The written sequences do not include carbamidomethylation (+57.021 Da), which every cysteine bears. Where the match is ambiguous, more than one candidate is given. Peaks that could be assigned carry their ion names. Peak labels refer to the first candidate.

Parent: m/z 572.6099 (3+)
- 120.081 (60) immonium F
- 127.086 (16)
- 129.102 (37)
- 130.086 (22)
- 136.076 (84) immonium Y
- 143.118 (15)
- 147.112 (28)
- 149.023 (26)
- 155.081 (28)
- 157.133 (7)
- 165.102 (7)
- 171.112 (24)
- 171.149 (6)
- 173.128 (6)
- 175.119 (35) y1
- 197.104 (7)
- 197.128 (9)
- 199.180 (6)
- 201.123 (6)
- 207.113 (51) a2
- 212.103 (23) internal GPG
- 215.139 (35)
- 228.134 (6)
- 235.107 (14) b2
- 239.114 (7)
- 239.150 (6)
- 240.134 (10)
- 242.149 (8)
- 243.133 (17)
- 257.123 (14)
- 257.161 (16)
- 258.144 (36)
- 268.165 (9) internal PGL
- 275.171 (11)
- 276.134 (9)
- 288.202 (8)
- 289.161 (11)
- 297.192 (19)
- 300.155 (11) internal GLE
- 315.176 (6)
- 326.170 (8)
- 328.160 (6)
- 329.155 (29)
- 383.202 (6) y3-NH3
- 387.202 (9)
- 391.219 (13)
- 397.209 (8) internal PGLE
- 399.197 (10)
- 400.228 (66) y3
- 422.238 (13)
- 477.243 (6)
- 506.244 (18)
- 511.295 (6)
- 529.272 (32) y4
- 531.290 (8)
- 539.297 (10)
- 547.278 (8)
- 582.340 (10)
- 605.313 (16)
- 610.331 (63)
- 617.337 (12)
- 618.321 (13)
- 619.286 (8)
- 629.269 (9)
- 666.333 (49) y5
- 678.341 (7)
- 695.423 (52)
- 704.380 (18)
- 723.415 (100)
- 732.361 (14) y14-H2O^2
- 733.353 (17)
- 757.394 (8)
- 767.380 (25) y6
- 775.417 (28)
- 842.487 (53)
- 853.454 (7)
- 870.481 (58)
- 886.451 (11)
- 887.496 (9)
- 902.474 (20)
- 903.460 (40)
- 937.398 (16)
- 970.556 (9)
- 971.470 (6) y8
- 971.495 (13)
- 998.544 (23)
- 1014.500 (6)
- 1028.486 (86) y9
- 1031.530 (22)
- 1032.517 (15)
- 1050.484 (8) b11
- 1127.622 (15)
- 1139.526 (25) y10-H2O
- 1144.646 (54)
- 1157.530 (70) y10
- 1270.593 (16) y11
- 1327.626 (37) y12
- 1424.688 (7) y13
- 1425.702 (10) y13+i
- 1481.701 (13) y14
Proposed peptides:
#1 AYGPGLEGGFTHEPQR, near certain, 99%
Modified residues: none | Molecular formula: C76H110N22O24 | Mass error: +0.9 ppm | Share of listed intensity explained: 36% | Cleavages seen: 12 of 15 | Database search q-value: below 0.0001 | Order not fixed by the main ion series: A1-Y2, G9-F10, P14-Q15
Further peaks fit a co-eluting peptide: GRDPIALFQK (2+), giving y1 147.112, y2 275.171, b3 329.155, y3 422.238, b6 610.331, b7 723.415, b8 870.481, b9 998.544

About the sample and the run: The sample was obtained from Schistosoma mansoni. Conditions of this sample: material: male posterior third (back end); time: adult, 45 days after mouse infection; sex: male. Proteolytic enzyme: trypsin.